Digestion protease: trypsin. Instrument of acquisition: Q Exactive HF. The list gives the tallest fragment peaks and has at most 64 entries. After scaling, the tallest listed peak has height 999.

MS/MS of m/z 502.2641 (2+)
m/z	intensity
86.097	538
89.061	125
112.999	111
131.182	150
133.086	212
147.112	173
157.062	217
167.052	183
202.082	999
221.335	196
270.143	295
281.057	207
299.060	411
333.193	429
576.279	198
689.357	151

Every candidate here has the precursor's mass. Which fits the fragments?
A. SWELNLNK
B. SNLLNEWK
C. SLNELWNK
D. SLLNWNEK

B

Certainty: confident, 99%
Peak identities:
mz,ion
86.097,imm. L/I
147.112,y1
202.082,b2
333.193,y2
576.279,y4
689.357,y5